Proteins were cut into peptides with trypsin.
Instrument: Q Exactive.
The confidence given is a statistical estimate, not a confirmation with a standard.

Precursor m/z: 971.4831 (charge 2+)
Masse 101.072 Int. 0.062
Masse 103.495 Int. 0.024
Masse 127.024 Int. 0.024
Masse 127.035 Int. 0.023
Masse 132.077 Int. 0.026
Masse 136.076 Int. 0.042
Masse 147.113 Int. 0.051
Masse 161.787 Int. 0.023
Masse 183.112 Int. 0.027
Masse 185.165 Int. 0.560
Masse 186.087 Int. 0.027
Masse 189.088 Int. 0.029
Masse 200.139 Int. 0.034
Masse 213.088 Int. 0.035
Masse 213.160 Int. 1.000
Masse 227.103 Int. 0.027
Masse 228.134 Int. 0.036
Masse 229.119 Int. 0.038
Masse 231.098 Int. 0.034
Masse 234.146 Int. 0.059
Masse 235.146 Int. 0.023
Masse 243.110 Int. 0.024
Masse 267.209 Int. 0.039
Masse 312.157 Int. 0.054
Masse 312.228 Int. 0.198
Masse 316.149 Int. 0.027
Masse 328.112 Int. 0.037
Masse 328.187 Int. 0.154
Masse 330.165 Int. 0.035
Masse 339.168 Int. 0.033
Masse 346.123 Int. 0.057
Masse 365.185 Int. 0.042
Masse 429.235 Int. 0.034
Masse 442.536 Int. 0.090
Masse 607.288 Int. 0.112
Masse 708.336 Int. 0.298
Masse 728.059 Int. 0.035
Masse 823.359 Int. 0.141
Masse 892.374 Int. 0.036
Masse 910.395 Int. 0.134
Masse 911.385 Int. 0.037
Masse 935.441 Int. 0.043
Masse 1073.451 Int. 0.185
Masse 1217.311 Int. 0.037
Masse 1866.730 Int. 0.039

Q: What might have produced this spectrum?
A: VLVLDTEVYSN(+0.98)TGGQMSK 0.99

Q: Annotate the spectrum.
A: 101.072 [immonium Q] | 136.076 [immonium Y] | 147.113 [y1] | 185.165 [a2] | 186.087 [internal GQ] | 213.088 [internal TE-H2O] | 213.160 [b2] | 229.119 [internal LD] | 231.098 [internal TE] | 234.146 [y2] | 243.110 [internal GGQ] | 312.157 [internal LDT-H2O] | 312.228 [b3] | 328.112 [internal DTE-H2O] | 328.187 [internal VLD] | 330.165 [internal LDT] | 346.123 [internal DTE] | 365.185 [y3] | 429.235 [internal VLDT] | 607.288 [y6] | 708.336 [y7] | 823.359 [y8] | 910.395 [y9] | 1073.451 [y10]

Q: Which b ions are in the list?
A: b2 and b3.

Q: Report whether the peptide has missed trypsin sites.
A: None.

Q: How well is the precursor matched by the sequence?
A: The m/z calculates to 971.4773, so the error is +5.9 ppm.

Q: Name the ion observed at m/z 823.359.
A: Peak at m/z 823.359, assigned y8: the last 8 residues (NTGGQMSK), charge 1+.